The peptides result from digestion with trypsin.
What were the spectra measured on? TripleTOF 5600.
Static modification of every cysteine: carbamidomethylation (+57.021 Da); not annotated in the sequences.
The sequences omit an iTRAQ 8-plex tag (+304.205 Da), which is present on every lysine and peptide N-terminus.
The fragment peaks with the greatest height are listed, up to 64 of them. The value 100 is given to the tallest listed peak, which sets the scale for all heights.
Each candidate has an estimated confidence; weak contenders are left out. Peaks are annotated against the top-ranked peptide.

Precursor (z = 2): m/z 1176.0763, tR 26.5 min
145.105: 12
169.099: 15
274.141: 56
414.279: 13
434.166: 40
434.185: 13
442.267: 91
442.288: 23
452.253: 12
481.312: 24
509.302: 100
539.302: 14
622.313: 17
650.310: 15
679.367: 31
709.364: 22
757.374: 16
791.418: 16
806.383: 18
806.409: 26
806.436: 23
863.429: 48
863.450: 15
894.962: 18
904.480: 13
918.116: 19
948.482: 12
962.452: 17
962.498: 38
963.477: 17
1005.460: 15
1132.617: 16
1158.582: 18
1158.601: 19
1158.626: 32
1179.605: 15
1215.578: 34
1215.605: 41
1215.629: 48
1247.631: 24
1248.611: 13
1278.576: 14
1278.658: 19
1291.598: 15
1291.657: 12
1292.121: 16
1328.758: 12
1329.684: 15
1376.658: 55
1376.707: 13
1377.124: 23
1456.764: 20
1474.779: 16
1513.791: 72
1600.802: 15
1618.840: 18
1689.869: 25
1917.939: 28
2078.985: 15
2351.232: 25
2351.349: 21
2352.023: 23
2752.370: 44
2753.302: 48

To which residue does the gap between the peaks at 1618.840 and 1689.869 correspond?
The separation is 71.029, consistent with alanine (A) at residue mass 71.037.

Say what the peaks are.
b1 (442.27), y3 (274.14), y4 (434.17), b15 (1917.94), b13 (1689.87), b8 (1247.63), b10-H2O (1456.76), b12 (1618.84), b14 2+ (894.96), b10 (1474.78), b7 (1132.62), b4 (791.42), b12-H2O (1600.80), a1 (414.28), b5 (904.48)

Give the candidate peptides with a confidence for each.
HPHDIIDDINSGAVECPAS (very strong, 99%)

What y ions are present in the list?
y3 and y4.

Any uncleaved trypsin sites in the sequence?
No site was missed.